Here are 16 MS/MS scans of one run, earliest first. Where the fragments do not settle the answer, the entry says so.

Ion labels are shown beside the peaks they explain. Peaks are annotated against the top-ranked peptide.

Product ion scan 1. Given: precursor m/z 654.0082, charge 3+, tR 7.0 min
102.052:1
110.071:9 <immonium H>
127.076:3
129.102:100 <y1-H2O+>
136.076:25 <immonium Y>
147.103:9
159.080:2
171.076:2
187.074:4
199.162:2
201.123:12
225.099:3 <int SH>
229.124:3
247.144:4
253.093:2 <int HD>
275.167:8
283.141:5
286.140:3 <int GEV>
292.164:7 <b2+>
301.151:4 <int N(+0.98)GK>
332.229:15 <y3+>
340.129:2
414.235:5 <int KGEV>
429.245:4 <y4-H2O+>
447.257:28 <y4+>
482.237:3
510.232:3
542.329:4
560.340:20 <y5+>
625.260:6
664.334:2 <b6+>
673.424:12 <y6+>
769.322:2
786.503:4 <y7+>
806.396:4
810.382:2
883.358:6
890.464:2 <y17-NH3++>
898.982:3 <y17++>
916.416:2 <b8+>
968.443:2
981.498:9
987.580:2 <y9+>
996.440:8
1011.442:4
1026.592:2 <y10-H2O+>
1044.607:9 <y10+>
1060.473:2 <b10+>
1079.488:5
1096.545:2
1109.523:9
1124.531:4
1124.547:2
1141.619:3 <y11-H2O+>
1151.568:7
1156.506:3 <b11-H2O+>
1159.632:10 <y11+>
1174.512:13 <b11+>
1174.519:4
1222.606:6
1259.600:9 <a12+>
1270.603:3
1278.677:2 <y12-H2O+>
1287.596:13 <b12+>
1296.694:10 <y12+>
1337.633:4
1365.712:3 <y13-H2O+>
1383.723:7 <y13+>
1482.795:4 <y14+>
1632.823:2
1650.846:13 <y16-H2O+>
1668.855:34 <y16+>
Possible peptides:
1) YKGEVSHDGSNLIIN(+0.98)GKK	98%
Molecular formula: C85H138N24O29
Precursor error: -1.7 ppm
Residues the ladder does not order: G3-E4, G16-K18

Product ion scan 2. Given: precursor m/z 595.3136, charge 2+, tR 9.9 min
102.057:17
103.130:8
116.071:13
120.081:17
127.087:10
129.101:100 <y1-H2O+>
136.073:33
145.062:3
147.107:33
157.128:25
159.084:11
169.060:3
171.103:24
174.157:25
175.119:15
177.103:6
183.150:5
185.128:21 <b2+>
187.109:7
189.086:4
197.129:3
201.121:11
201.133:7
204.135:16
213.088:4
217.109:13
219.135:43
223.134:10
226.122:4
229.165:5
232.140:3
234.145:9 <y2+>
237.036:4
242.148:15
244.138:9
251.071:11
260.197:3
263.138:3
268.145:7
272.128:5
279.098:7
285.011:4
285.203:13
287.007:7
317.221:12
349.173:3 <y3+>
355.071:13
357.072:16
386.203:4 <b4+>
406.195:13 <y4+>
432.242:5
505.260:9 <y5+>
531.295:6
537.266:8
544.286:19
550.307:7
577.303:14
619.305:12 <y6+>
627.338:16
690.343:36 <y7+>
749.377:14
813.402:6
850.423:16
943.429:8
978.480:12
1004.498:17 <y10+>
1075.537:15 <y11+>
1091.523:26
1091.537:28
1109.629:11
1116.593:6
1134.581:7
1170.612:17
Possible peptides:
1) IASNLANVGDSK via the M+1 peak	75%
2) LASNLANVGDSK via the M+1 peak	15%
Mass alone cannot separate the I and L versions.

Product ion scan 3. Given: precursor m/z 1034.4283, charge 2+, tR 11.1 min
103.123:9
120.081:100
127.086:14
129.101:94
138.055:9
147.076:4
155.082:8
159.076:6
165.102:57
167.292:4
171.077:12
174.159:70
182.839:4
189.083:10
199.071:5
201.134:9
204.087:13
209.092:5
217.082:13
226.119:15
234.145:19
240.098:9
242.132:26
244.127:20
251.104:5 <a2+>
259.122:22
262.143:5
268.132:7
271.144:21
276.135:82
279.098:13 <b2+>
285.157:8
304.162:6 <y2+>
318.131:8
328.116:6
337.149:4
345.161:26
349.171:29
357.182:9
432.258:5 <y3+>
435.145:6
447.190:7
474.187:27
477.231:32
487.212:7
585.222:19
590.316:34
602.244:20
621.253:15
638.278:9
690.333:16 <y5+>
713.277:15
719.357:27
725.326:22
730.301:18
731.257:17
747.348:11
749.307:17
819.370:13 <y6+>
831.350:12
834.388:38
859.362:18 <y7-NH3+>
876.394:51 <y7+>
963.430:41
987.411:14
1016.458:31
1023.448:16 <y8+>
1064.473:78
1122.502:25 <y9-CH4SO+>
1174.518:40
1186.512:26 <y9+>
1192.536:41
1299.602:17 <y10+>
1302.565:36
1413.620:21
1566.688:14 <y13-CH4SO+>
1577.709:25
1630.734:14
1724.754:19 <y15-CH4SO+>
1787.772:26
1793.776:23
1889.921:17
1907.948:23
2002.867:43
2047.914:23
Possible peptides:
1) YDSATDDLYM(+15.99)GEEEKER via the M+1 peak	90%
Molecular formula: C85H127N21O37S
Residues the ladder does not order: Y1-D2, S3-D7, E16-R17

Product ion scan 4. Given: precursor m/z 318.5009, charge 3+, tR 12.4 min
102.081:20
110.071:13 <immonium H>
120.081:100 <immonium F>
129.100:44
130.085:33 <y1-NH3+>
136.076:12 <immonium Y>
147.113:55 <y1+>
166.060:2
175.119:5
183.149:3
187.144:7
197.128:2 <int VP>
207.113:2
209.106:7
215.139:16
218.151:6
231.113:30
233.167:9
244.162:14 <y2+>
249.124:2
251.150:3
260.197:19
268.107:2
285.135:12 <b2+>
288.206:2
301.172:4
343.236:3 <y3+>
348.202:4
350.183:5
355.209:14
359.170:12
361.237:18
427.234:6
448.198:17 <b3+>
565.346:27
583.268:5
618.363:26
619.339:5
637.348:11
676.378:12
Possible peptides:
1) FHYYVPK	95%
Molecular formula: C49H64N10O10
Precursor error: +0.2 ppm
Residues the ladder does not order: F1-H2

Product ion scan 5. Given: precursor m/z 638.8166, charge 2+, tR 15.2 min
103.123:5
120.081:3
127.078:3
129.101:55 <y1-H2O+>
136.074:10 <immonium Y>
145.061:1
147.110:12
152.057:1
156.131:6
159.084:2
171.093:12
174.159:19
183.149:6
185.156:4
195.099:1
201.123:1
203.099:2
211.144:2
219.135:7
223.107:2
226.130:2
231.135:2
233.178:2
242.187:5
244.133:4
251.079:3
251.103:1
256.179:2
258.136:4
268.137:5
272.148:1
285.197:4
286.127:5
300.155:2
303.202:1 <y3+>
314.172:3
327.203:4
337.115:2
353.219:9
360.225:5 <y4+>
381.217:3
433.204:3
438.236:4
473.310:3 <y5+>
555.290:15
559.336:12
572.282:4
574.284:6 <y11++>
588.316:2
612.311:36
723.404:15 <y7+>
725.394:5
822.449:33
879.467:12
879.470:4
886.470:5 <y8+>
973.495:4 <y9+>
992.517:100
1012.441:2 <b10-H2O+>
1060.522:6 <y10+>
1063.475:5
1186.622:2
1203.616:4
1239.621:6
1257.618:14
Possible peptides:
1) QSSSYSYIGGVK via the M+1 peak	90%
Molecular formula: C56H86N14O20
Residues the ladder does not order: S6-Y7, G10-K12

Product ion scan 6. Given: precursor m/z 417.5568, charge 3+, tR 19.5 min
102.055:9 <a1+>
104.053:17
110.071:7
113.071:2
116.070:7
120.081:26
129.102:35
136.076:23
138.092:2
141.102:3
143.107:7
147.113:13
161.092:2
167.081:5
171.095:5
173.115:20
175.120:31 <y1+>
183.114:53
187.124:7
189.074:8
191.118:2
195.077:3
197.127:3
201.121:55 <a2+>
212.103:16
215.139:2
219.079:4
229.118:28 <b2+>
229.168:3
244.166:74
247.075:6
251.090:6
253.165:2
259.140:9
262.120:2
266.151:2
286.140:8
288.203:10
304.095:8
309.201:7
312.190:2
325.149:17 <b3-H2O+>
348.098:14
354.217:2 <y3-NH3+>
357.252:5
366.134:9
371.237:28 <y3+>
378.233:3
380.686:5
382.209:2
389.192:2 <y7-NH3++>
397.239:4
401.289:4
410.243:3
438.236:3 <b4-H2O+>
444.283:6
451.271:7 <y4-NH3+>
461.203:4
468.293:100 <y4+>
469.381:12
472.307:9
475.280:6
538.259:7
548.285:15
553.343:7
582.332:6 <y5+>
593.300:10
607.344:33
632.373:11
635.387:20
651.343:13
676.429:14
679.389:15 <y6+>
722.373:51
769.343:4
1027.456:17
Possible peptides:
1) EVNLDPNPPVR via the M+1 peak	99%
Molecular formula: C54H88N16O18
Residues the ladder does not order: E1-V2, N3-D5, P9-V10

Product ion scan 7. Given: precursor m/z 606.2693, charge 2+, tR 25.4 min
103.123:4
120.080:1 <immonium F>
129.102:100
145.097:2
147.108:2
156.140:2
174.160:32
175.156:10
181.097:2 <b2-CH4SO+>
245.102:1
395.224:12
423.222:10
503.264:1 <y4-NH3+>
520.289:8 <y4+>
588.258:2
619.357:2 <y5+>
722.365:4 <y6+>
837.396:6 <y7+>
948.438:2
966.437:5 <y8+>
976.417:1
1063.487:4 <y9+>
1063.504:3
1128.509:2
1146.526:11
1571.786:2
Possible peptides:
1) M(+15.99)PEDCVPTFR via the M+1 peak	90%
Molecular formula: C51H79N13O17S2
Residues the ladder does not order: P7-R10

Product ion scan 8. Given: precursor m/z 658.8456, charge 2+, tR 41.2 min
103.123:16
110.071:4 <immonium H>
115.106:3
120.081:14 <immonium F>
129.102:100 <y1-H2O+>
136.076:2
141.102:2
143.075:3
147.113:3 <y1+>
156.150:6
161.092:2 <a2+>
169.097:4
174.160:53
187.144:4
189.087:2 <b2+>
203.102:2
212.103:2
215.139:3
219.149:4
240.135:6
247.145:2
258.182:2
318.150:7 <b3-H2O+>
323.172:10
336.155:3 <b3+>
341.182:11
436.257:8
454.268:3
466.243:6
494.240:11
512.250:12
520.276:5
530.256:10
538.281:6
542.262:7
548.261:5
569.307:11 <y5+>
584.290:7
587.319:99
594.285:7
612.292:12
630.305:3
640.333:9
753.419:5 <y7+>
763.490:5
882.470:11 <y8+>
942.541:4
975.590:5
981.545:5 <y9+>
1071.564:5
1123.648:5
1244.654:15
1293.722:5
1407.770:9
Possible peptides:
1) STFVEALVDHAK	75%

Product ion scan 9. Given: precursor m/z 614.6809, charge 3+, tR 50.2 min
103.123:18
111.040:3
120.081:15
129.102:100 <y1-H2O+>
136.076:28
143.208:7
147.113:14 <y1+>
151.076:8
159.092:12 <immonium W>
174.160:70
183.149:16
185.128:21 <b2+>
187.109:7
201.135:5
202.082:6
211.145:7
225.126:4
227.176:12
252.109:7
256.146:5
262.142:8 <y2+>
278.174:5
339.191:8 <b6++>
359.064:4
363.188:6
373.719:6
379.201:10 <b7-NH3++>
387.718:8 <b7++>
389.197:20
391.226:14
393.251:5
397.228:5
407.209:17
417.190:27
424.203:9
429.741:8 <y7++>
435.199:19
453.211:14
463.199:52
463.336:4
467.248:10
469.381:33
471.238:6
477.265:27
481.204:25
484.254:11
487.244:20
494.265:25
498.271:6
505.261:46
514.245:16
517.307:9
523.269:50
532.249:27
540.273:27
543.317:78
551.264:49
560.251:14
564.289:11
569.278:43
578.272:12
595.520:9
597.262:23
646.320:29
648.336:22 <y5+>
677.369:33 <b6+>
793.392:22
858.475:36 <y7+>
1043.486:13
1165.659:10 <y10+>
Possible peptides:
1) LALQHNPPLPIWSLDK	90%
Molecular formula: C87H136N22O22
Precursor error: +0.5 ppm
Residues the ladder does not order: L1-A2, L3-N6, P8-L9, P10-I11, W12-L14

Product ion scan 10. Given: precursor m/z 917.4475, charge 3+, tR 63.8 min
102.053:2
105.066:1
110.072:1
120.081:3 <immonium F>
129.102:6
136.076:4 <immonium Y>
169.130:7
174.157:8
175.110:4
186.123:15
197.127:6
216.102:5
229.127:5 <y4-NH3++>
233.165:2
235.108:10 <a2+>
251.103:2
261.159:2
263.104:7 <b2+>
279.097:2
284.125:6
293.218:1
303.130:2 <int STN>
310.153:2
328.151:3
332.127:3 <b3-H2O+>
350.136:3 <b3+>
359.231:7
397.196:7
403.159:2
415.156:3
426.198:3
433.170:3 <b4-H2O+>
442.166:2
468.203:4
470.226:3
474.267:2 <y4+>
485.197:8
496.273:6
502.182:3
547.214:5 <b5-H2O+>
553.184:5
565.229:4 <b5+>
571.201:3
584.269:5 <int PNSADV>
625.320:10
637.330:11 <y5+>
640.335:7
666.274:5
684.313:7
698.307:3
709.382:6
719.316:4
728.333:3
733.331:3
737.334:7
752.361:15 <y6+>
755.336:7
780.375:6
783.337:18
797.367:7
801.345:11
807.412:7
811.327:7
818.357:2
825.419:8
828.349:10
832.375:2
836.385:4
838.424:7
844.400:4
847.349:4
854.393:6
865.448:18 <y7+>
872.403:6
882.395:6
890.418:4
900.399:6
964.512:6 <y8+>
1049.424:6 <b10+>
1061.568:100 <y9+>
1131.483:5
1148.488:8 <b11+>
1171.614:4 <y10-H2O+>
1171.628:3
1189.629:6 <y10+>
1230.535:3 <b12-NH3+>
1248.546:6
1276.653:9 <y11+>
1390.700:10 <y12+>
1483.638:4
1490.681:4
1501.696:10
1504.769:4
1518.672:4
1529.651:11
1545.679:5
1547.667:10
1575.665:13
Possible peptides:
1) DFSTNPNSADVVLNSQPVLN(+0.98)YDALR	99%
Molecular formula: C119H184N32O43
Precursor error: +0.4 ppm
Residues the ladder does not order: D1-F2, T4-N5, P6-D10, V12-L13, D22-R25

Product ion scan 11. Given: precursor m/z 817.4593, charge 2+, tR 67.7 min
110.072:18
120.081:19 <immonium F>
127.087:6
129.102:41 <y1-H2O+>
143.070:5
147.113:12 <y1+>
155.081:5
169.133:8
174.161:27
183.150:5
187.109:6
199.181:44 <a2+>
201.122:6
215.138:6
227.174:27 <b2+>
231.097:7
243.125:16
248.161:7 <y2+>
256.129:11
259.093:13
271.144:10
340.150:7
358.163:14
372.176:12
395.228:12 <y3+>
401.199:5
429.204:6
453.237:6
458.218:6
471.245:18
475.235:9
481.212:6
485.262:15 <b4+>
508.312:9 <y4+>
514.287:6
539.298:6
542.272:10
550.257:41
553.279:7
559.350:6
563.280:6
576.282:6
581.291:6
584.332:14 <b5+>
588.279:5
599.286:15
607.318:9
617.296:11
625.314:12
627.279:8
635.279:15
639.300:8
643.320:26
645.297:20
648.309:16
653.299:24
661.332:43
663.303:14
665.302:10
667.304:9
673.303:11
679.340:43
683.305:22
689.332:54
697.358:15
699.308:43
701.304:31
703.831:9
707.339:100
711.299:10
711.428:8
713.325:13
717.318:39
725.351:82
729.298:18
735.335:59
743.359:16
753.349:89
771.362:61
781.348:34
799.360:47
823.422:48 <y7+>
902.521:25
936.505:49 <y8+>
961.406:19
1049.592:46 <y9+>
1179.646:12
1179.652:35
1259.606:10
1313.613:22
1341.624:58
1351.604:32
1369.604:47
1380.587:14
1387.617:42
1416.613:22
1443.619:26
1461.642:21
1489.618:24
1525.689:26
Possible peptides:
1) LIEEVIIGEEIFTK via the M+1 peak	90%
Molecular formula: C76H125N15O24
Residues the ladder does not order: G8-E10

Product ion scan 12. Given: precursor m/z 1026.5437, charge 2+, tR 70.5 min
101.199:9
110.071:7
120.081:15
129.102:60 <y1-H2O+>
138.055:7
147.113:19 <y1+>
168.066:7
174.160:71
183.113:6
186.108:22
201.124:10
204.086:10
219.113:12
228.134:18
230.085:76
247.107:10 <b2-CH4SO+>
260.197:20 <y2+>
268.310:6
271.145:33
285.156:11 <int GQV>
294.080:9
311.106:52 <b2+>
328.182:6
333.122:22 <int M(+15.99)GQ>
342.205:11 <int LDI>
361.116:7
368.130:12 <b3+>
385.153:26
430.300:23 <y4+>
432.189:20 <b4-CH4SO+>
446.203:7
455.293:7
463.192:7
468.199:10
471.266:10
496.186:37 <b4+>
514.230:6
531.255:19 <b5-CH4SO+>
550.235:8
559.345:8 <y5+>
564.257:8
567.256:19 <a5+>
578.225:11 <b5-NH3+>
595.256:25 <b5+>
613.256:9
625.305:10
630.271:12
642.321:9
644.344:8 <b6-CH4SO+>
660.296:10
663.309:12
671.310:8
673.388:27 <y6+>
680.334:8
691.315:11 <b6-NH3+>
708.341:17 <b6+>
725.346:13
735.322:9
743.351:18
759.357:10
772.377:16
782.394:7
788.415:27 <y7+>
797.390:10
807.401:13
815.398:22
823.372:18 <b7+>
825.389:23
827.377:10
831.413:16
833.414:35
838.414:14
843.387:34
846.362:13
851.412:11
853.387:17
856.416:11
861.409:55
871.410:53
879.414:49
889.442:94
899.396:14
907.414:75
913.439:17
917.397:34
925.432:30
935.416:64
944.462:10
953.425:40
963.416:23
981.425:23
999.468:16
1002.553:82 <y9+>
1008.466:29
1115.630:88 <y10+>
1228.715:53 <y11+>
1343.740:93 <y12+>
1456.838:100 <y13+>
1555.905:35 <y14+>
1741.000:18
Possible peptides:
1) YM(+15.99)GQVLDILLTDNEGIIK via the M+1 peak	99%
Molecular formula: C91H151N21O30S
Residues the ladder does not order: Y1-M2, L10-T11, G15-I16

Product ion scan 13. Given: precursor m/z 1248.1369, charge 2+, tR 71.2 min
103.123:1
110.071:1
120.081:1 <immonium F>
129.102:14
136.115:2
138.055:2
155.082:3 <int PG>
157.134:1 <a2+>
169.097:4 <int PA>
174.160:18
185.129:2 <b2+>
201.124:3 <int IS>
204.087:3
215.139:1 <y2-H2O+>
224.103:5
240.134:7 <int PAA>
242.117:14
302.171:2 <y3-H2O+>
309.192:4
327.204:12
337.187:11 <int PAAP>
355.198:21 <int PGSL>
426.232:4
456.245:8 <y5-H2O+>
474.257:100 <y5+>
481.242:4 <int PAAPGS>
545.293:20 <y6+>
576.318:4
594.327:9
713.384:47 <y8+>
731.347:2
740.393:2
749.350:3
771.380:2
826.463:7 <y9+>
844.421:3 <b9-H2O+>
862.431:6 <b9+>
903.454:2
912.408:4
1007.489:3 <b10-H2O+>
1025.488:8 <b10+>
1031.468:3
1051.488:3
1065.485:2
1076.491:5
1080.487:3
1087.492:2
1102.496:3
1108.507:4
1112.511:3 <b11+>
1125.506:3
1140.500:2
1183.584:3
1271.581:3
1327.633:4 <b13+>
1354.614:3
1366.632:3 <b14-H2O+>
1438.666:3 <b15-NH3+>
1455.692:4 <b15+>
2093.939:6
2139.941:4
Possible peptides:
1) AIISGSADFYSNTGALTLPAAPGSLT	90%
Molecular formula: C111H175N27O38
Precursor error: +0.0 ppm
Residues the ladder does not order: A1-I2, I3-F9, N12-T13, G14-A15, L16-T17, P19-A20, P22-T26

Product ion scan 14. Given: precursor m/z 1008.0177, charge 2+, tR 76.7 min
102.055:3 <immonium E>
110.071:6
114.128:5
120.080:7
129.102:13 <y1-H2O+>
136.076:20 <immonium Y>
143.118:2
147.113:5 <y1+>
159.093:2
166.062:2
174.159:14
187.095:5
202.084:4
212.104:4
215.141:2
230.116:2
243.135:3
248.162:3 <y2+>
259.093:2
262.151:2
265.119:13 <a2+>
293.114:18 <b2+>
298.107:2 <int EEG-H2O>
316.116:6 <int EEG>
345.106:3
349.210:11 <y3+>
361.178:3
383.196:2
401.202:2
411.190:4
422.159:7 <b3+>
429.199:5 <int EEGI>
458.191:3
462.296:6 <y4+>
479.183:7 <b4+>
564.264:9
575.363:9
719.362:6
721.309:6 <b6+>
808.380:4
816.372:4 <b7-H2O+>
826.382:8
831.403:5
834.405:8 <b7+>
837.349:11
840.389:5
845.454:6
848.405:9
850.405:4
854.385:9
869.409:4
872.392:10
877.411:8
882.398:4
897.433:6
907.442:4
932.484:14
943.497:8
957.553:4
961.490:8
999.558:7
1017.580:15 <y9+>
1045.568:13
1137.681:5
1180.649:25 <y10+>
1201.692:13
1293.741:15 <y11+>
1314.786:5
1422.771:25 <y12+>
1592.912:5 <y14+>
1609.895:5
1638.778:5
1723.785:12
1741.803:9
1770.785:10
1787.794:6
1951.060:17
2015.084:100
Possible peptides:
1) YEEGIELYDEVVLITTK via the M+1 peak	99%
Molecular formula: C92H144N18O32
Residues the ladder does not order: Y1-E2, D9-L13

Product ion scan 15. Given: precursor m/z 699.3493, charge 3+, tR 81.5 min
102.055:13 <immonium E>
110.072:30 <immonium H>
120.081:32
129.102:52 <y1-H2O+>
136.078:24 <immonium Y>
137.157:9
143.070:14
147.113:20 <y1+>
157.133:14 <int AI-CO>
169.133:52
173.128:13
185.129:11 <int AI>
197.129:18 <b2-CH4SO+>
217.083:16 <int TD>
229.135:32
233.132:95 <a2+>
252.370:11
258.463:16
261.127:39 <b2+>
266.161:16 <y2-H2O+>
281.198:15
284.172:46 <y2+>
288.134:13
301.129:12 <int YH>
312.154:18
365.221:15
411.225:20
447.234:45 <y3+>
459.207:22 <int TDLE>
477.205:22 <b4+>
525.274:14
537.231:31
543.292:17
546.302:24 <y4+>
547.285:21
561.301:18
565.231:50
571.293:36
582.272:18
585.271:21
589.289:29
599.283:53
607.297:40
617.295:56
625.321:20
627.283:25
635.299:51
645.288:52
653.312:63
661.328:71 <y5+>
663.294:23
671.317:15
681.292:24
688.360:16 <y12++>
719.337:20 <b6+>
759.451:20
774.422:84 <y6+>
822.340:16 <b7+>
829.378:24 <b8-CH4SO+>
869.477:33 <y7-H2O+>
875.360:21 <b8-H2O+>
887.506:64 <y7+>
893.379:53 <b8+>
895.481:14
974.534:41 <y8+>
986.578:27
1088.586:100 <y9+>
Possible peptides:
1) M(+15.99)LTDLECAINSLIDVYHK via the M+2 peak	99%
Molecular formula: C91H148N22O30S2
Residues the ladder does not order: M1-L2, T3-D4, L5-E6

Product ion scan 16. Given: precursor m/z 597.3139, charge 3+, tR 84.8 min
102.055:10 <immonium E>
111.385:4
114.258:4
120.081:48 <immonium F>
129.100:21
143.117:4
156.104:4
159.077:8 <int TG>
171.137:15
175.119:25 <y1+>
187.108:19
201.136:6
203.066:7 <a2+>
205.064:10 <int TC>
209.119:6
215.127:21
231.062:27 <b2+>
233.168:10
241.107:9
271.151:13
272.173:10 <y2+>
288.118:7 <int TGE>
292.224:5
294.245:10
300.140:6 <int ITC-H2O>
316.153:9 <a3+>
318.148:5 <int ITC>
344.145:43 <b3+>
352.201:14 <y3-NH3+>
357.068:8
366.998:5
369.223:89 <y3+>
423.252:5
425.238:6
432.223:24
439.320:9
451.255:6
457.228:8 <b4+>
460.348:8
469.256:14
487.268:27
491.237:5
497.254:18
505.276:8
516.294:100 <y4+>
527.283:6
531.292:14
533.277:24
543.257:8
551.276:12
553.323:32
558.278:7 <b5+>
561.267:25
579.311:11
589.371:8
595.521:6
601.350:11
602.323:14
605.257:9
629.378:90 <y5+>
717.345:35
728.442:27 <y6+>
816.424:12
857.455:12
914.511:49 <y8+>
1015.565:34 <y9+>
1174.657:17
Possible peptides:
1) DDLITCLTGEVIFPPR via the M+1 peak	99%
Molecular formula: C80H129N19O25S
Residues the ladder does not order: C6-L7, G9-E10

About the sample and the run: The digesting enzyme was trypsin.